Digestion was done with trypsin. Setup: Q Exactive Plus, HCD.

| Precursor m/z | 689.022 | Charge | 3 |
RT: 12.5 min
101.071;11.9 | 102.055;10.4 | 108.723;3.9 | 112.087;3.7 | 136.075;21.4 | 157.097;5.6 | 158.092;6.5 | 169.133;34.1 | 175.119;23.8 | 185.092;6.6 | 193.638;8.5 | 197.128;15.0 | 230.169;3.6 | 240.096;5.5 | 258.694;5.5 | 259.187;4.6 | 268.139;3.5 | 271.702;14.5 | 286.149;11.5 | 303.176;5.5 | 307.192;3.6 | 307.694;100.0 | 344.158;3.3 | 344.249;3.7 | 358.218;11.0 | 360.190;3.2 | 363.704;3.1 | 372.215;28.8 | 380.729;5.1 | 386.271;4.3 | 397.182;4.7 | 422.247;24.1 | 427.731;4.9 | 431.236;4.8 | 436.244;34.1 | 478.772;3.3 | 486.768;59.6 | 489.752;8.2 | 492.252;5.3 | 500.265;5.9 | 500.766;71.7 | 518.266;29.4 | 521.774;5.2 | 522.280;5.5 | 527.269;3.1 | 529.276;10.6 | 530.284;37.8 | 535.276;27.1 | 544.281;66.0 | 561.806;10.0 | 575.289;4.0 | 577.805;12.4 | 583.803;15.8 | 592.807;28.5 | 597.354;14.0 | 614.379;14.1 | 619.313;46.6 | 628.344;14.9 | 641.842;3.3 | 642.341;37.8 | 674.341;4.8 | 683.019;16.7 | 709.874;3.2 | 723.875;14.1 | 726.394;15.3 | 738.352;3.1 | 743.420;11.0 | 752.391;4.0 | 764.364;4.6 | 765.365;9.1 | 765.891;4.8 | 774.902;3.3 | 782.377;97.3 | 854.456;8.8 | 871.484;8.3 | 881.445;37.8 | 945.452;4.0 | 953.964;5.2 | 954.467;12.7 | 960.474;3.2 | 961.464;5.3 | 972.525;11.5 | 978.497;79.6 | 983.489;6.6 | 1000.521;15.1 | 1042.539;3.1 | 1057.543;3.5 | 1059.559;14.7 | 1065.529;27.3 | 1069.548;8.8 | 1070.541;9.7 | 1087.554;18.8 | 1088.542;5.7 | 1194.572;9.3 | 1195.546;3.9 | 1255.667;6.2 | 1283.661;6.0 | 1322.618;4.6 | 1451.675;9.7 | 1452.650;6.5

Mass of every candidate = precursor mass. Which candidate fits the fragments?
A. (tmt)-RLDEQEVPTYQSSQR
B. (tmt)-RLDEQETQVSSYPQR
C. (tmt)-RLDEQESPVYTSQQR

C, which is (tmt)-RLDEQESPVYTSQQR. Match counts for b and y ions: 16 for A, 16 for B and 28 for C.

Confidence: secure
Annotated peaks: b(3)++ at 307.69 | y(6) at 782.38 | y(8) at 978.50 | b(6)++ at 500.77 | b(7)++ at 544.28 | y(5) at 619.31 | b(9)++ at 642.34 | y(7) at 881.45 | internal-PV-CO at 169.13 | b(5)++ at 436.24 | y(4) at 518.27 | b(4)++ at 372.22 | b(8)++ at 592.81 | y(9) at 1065.53 | b(7)-H2O++ at 535.28 | y(1) at 175.12 | imm Y at 136.08 | b(7) at 1087.55 | precursor-H2O+++ at 683.02 | b(8)-H2O++ at 583.80 | b(4)-NH3 at 726.39 | b(6) at 1000.52 | internal-PV at 197.13 | a(7) at 1059.56 | b(10)++ at 723.88 | b(3) at 614.38 | b(3)-NH3 at 597.35 | imm Q at 101.07 | y(2)-NH3 at 286.15 | a(6) at 972.53 | b(4) at 743.42 | imm E at 102.06 | y(12) at 1451.68 | y(10) at 1194.57 | b(5)-NH3 at 854.46 | b(7)-H2O at 1069.55 | b(1)++ at 193.64 | b(5) at 871.48 | y(8)++ at 489.75 | b(6)-NH3 at 983.49 | internal-SP at 185.09 | y(1)-NH3 at 158.09 | internal-SP-CO at 157.10 | y(2) at 303.18 | y(8)-NH3 at 961.46 | b(6)-NH3++ at 492.25 | b(5)-NH3++ at 427.73 | y(3) at 431.24 | y(11) at 1322.62 | y(6)-H2O at 764.36 | b(1) at 386.27 | imm R-NH3 at 112.09 | tag ion at 230.17 | internal-SQQ at 344.16 | internal-PVY at 360.19 | b(4)-NH3++ at 363.70